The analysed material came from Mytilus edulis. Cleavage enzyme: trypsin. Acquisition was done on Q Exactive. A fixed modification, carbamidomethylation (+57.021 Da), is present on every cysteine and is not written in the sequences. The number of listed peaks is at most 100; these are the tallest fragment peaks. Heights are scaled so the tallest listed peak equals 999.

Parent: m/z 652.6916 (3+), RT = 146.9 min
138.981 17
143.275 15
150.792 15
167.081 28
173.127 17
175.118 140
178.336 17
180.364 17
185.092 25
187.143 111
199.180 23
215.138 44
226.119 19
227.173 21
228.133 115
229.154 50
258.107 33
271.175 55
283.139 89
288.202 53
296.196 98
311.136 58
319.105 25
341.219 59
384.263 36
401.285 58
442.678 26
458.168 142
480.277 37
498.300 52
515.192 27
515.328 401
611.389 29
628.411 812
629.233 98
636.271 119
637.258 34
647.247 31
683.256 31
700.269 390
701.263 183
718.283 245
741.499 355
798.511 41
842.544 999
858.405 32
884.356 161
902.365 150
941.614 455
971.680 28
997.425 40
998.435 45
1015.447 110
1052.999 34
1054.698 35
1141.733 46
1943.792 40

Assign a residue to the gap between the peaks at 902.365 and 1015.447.
Between the peaks lies a gap of 113.082, matching leucine or isoleucine (L/I), for which the residue mass is 113.084.

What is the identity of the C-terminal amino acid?
Arginine, i.e. R.

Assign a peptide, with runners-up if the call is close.
EGAAM[+15.9949]GNAPSIVTILNLIR
Estimated confidence: confident, 99%

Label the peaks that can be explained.
y1	175.118
y2	288.202
y3	401.285
y4	515.328
y5	628.411
y6	741.499
y7	842.544
y8	941.614
y9	1054.698
y10	1141.733
b3	258.107
b7	647.247
b8	718.283
b10	902.365
b11	1015.447
y2-NH3	271.175
y3-NH3	384.263
y4-NH3	498.300
y5-NH3	611.389
b4-H2O	311.136
b5-H2O	458.168
b6-H2O	515.192
b7-H2O	629.233
b8-H2O	700.269
b8-NH3	701.263
b10-H2O	884.356
b11-NH3	998.435
internal PS-H2O	167.081
internal PS	185.092
internal TI-CO	187.143
internal IL-CO	199.180
internal TI	215.138
internal IL	227.173
internal LN	228.133
internal NAP	283.139
internal M[+15.9949]GN	319.105
internal ILN	341.219